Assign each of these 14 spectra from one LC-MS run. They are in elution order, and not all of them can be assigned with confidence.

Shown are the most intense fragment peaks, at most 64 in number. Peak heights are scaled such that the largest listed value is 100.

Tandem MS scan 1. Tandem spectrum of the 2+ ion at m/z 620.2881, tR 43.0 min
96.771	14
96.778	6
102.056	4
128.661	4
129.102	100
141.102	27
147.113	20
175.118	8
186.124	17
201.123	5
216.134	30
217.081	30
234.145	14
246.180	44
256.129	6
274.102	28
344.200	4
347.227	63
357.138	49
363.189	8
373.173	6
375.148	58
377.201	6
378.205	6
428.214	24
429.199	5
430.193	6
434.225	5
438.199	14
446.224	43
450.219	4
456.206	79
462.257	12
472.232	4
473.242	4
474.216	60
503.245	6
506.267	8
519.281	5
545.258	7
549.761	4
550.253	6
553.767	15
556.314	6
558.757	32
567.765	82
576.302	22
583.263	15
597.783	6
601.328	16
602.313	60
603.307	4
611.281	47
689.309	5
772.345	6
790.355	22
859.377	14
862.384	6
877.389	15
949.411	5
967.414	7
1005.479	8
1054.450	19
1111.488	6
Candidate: K[Carbamidomethyl]SATDETSKES
P(correct): 0.65
Close rivals: [Carbamidomethyl]-KSATDETSKES (0.10)
Annotation for the leading candidate: b10^2 = 567.765; internal-SATD = 375.148; precursor-H2O^2 = 611.281; internal-ETSK = 446.224; b10-H2O^2 = 558.757; y2-H2O = 217.081; b4-NH3 = 428.214; b7 = 790.355; y10 = 1054.450; b8 = 877.389; b8-H2O = 859.377; y3 = 363.189; b9 = 1005.479; y9 = 967.414; b2-NH3 = 256.129; b8-H2O^2 = 430.193; b7-H2O = 772.345; b9^2 = 503.245; y9-H2O = 949.411; b6 = 689.309; y4 = 450.219; imm(E) = 102.056

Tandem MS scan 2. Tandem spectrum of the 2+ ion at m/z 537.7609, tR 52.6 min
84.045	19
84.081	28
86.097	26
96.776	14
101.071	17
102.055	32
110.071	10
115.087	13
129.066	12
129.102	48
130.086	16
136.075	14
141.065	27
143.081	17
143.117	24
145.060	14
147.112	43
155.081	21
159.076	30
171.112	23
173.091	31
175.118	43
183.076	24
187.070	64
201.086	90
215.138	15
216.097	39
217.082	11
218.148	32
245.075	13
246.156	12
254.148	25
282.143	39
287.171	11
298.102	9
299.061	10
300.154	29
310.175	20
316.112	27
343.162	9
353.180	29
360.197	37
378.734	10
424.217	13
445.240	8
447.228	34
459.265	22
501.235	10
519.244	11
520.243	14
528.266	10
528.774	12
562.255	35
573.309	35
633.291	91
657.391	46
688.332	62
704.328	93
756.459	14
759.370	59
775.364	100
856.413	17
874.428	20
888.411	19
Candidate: EAVAAADSQGR
P(correct): 0.99
Annotation: y8 = 775.364; y7 = 704.328; y6 = 633.291; b2 = 201.086; internal-AD = 187.070; y1 = 175.118; internal-SQ = 216.097; b3-H2O = 282.143; y3 = 360.197; y5 = 562.255; y4 = 447.228; a1 = 102.055; a2 = 173.091; internal-AD-CO = 159.076; b3 = 300.154; b4-H2O = 353.180; internal-AV-CO = 143.117; b2-H2O = 183.076; internal-AV = 171.112; y9 = 874.428; imm(E-H2O) = 84.045; internal-AA = 143.081; imm(Q) = 101.071; b5-H2O = 424.217; internal-AA-CO = 115.087

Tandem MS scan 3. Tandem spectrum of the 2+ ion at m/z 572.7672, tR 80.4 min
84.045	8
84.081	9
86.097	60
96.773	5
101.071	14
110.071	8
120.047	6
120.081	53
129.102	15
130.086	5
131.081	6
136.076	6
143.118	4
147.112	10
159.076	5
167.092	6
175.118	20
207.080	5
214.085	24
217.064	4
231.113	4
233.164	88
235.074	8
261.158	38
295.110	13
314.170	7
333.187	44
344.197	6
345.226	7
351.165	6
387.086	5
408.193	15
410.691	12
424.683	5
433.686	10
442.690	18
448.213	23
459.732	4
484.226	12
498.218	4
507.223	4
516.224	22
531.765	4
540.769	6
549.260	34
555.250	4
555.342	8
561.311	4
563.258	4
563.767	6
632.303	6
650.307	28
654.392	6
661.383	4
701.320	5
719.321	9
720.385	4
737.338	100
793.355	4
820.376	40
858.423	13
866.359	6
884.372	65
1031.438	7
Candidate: LFM[Oxidation]STTN[Deamidated]GTR
P(correct): 0.99
Annotation: y7 = 737.338; a2 = 233.164; y8 = 884.372; imm(L/I) = 86.097; imm(F) = 120.081; y3 = 333.187; y8-CH4SO = 820.376; b2 = 261.158; y5 = 549.260; y6 = 650.307; y4 = 448.213; y9^2 = 516.224; y1 = 175.118; y8^2 = 442.690; b3 = 408.193; internal-FM[Oxidation] = 295.110; y9-CH4SO^2 = 484.226; y8-CH4SO^2 = 410.691; y8-H2O^2 = 433.686; internal-M[Oxidation]S = 235.074; y9 = 1031.438; y8-H2O = 866.359; precursor-CH4SO^2 = 540.769; b3-CH4SO = 344.197; internal-GT-CO = 131.081; internal-GT = 159.076; internal-M[Oxidation]S-CO = 207.080; y9-H2O^2 = 507.223; internal-M[Oxidation]S-H2O = 217.064

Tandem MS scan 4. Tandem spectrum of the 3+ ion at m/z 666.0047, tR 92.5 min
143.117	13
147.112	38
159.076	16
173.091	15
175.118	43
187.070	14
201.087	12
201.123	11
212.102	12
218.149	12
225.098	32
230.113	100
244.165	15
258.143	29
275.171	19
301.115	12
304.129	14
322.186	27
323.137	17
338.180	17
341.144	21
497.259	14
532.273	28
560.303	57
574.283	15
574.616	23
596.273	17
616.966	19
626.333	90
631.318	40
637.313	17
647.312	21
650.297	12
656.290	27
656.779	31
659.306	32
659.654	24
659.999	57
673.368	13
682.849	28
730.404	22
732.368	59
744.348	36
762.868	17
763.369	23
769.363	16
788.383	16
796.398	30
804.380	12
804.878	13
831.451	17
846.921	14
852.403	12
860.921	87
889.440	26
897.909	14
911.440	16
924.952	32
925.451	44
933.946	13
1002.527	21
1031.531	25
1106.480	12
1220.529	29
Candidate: RYPVDVIHRDPDGAEQK picked at isotope +1
P(correct): 0.90
Annotation: b10^2 = 626.333; b15^2 = 860.921; b12^2 = 732.368; b9-NH3^2 = 560.303; precursor-NH3^3 = 659.999; b16^2 M+1 = 925.451; b5 = 631.318; y1 = 147.112; y7 = 744.348; b16^2 = 924.952; b14^2 = 796.398; y2-NH3 = 258.143; y5 = 532.273; y12^2 = 682.849; internal-PDGA = 341.144; y2 = 275.171; y16-NH3^2 = 911.440; internal-AE-CO = 173.091; b15-NH3^2 = 852.403; internal-AE = 201.087

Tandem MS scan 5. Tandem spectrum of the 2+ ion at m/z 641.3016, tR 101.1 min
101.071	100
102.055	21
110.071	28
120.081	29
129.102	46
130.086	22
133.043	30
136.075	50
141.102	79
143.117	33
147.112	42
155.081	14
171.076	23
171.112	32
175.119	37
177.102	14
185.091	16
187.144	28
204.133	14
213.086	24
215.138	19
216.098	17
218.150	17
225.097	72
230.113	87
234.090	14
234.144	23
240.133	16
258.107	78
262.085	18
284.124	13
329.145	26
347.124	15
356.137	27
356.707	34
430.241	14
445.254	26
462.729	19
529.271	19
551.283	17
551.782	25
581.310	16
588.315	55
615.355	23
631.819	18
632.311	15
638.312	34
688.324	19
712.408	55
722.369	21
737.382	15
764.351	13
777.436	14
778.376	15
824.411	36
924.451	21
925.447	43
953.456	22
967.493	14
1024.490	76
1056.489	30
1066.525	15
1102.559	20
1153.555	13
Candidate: [Carbamidomethyl]-AEAESVSFDAAK
P(correct): 0.45
Close rivals: AE[Carbamidomethyl]AESVSFDAAK (0.25)
Annotation for the leading candidate: a1 = 101.071; a2 = 230.113; b2 = 258.107; y10 = 1024.490; y1-H2O = 129.102; y1 = 147.112; y8 = 824.411; y6 = 638.312; imm(F) = 120.081; b3 = 329.145; y1-NH3 = 130.086; y9 = 953.456; imm(E) = 102.055; y5 = 551.283; y2 = 218.150; y7 = 737.382

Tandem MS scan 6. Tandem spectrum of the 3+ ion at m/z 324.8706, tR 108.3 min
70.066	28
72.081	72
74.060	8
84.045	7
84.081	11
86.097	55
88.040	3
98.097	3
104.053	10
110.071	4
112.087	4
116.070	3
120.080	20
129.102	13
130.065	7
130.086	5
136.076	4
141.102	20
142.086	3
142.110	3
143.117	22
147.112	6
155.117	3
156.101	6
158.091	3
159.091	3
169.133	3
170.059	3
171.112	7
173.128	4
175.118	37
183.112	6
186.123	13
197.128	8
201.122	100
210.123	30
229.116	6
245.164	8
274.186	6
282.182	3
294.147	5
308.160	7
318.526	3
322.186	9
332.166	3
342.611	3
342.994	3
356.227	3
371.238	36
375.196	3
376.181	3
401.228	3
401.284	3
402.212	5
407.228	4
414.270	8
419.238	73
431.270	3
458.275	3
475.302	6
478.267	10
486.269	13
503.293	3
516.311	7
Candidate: K[Carbamidomethyl]LGFVPVR
P(correct): 0.30
Close rivals: [Carbamidomethyl]-KLGFVPVR (0.20)
Annotation for the leading candidate: imm(V) = 72.081; imm(L/I) = 86.097; y1 = 175.118; y3 = 371.238; imm(P) = 70.066; internal-LG-CO = 143.117; imm(F) = 120.080; b2-H2O^2 = 141.102; y3^2 = 186.123; b4-NH3 = 486.269; internal-VP = 197.128; internal-LG = 171.112; y2 = 274.186; a4 = 475.302; imm(R-NH3) = 112.087; y1-NH3 = 158.091; b4 = 503.293; internal-VP-CO = 169.133; b3 = 356.227; b2-NH3 = 282.182

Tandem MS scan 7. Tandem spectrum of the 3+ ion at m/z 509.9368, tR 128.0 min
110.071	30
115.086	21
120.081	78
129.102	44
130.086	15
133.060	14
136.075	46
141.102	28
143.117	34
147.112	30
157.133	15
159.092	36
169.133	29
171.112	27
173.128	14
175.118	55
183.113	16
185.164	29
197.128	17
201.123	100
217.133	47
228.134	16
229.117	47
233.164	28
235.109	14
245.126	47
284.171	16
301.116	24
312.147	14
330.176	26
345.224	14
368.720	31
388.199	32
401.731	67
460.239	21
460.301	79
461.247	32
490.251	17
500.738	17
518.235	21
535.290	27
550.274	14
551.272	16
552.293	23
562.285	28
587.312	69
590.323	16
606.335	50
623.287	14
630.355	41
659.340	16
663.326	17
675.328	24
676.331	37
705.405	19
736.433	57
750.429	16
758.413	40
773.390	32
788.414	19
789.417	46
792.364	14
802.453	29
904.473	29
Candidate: KM[Carbamidomethyl]AFQEPELLHK
P(correct): 0.35
Close rivals: K[Carbamidomethyl]MAFQEPELLHK (0.35)
Annotation for the leading candidate: imm(F) = 120.081; y6 = 736.433; y1-H2O = 129.102; b3 = 388.199; y6^2 = 368.720; y1 = 147.112; imm(H) = 110.071; y9-NH3^2 = 562.285; b5 = 663.326; y2 = 284.171; internal-PELLH = 590.323; y1-NH3 = 130.086; b6 = 792.364

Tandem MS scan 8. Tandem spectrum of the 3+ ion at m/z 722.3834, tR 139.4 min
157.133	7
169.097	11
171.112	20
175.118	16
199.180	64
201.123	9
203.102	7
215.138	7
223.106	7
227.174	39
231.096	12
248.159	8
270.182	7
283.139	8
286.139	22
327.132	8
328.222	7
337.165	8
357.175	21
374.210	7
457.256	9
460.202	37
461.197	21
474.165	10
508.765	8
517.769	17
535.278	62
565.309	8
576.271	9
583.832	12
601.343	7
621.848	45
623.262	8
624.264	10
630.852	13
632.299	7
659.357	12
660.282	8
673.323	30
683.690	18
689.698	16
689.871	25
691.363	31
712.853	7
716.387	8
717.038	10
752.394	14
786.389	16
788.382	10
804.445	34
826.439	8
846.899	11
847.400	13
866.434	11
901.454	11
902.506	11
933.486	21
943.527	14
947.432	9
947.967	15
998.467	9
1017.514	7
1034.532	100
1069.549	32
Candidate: IRDEALLAAGRPDLC[Carbamidomethyl]SPGRP picked at isotope +1
P(correct): 0.60
Annotation: b13^2 = 689.871; y7 = 786.389; y18^2 = 947.967; b11^2 = 583.832; y9 = 998.467; y19-NH3^2 = 1017.514

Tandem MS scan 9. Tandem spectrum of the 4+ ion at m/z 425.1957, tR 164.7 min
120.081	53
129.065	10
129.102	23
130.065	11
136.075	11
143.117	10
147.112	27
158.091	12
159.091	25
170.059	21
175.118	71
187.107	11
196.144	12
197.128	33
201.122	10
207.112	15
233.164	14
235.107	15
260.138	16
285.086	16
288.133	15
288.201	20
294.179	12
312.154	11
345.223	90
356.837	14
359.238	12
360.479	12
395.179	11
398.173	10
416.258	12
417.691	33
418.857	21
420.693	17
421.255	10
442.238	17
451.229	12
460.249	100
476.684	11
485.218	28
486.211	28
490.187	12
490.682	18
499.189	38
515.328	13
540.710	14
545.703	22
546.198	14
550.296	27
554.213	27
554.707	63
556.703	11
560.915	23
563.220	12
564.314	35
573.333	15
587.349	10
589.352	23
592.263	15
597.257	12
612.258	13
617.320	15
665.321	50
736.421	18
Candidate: QLSDADVTEQIDGLR + a calcium ion in place of two protons (+37.947 Da) (site open)
P(correct): 0.90
Annotation: y4 = 460.249; y3 = 345.223; y1 = 175.118; y8^2 = 485.218; y2 = 288.201; y4-H2O = 442.238; precursor-H2O^4 = 420.693; y5 = 573.333; y10^2 = 592.263; b6-H2O = 612.258; y1-NH3 = 158.091; b3-NH3 = 312.154

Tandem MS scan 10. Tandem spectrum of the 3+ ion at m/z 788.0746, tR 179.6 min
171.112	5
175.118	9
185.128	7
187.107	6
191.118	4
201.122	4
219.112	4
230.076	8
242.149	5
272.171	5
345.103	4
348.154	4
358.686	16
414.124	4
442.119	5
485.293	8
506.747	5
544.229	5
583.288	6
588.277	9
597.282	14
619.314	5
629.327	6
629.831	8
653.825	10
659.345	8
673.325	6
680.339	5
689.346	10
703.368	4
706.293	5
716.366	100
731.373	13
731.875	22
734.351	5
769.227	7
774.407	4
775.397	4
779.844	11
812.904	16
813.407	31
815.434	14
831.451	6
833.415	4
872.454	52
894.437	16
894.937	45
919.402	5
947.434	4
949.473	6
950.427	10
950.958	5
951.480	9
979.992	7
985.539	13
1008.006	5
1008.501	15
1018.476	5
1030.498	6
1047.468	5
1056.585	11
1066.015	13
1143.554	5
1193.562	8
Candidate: C[Carbamidomethyl]LNGLK[Glutaryl]ETYIALGVPTQSAGR
P(correct): 0.30
Annotation: y7 = 716.366; y9 = 872.454; y7^2 = 358.686; y8 = 815.434; b9^2 = 597.282; y10 = 985.539; y11 = 1056.585; b11^2 = 689.346; b10^2 = 653.825; b9-H2O^2 = 588.277; y1 = 175.118; b9 = 1193.562; internal-IA = 185.128; b8 = 1030.498; y6 = 619.314; internal-ALG = 242.149; internal-GL = 171.112; b8-H2O^2 = 506.747; b11-H2O^2 = 680.339; b13^2 = 774.407

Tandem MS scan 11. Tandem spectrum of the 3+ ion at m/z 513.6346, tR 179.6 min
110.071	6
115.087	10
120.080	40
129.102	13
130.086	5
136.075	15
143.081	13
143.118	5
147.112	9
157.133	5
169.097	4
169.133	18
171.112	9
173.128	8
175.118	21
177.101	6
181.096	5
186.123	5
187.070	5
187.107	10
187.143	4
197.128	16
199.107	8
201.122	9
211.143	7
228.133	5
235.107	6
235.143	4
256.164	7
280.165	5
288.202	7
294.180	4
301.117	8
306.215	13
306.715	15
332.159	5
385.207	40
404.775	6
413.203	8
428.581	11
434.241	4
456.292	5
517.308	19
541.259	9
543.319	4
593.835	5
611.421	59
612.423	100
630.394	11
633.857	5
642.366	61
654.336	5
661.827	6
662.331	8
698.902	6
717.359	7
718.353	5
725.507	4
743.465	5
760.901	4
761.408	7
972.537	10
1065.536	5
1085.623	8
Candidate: AALPTINDLIGK[Carbamidomethyl]GAK
P(correct): 0.70
Annotation: y12^2 = 642.366; y5 = 517.308; b2 = 143.081; y1-H2O = 129.102; y12^3 = 428.581; y6 = 630.394; y9 = 972.537; a2 = 115.087; y2-NH3 = 201.122; internal-PTIND = 541.259; y1 = 147.112; y10 = 1085.623; b3 = 256.164; y13^2 = 698.902; y12-NH3^2 = 633.857; y7 = 743.465; y11^2 = 593.835; y1-NH3 = 130.086; y10^2 = 543.319

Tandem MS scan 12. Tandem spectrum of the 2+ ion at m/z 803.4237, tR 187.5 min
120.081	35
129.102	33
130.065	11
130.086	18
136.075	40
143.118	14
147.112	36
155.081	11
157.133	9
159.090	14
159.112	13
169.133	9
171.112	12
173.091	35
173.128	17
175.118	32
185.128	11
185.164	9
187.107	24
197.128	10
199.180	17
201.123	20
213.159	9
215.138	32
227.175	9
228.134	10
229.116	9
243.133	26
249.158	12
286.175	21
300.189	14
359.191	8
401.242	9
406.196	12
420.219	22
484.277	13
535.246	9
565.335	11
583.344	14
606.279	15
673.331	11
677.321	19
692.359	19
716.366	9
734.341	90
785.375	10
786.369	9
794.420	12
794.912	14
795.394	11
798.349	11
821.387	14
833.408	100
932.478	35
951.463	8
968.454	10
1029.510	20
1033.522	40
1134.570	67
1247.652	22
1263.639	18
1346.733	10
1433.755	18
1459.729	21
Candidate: DKVPVVFGGWTSASR
P(correct): 0.45
Annotation: imm(F) = 120.081; y1 = 175.118; y4 = 420.219; y12 = 1263.639; imm(W) = 159.090; y8 = 821.387; precursor-NH3^2 = 794.912; precursor-H2O^2 = 794.420; y9 = 968.454; b14^2 = 716.366

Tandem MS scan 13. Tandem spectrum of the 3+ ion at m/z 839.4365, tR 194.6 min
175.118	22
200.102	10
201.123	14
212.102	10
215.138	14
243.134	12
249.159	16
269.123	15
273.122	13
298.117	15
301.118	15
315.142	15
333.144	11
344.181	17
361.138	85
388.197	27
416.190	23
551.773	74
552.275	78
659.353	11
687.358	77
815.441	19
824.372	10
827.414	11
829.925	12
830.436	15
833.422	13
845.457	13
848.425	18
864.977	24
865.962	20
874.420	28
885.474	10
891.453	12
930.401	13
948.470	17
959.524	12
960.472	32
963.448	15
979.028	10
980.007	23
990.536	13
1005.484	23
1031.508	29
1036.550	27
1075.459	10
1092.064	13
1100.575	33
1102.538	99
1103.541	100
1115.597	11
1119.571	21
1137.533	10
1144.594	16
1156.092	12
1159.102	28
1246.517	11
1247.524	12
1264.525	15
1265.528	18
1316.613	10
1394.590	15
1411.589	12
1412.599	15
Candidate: WQQDEVVSGLGLSLKPTELDGSR picked at isotope +2
P(correct): 0.90
Annotation: y21^2 = 1100.575; y8 = 874.420; y20^2 = 1036.550; y17^2 = 864.977; y4-H2O = 416.190; y1 = 175.118; y16^2 = 815.441; b2 = 315.142; b2-NH3 = 298.117; y21-NH3^2 = 1092.064; y22-NH3^2 = 1156.092; y10 = 1115.597; y19^2 = 979.028

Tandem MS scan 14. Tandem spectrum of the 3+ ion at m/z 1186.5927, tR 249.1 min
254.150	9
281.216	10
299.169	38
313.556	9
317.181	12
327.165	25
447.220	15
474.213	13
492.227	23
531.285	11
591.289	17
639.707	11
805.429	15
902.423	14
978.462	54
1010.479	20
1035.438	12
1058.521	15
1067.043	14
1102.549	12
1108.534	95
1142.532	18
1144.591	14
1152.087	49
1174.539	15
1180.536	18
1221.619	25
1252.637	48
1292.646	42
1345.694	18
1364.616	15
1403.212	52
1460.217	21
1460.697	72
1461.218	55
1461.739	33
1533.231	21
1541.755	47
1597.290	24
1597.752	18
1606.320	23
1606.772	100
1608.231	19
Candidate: ASSVEYDDSVTVGILHSLTGTMAISESTLVDTEK picked at isotope +2
P(correct): 0.90
Annotation: y10 = 1108.534; y22^2 = 1152.087; y29^2 = 1541.755; y12 = 1292.646; y11 = 1221.619; b4-H2O = 327.165; y30-H2O^2 = 1597.290; y4 = 492.227; y28^2 = 1460.217; y29-NH3^2 = 1533.231; y19^2 = 1010.479; y30-NH3^2 = 1597.752; y5 = 591.289; y20-NH3^2 = 1058.521; y7 = 805.429; y20^2 = 1067.043; b5 = 474.213; b10-H2O = 1035.438

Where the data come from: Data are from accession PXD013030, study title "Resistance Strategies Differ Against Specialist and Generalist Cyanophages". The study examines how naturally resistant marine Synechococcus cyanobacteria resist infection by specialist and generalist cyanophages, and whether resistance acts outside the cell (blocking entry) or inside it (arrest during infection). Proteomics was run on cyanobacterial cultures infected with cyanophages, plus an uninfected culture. Sample details: organism: Synechococcus; treatment: cyanophage infection. Digestion was done with trypsin. Note that the data were acquired on Q Exactive with HCD fragmentation.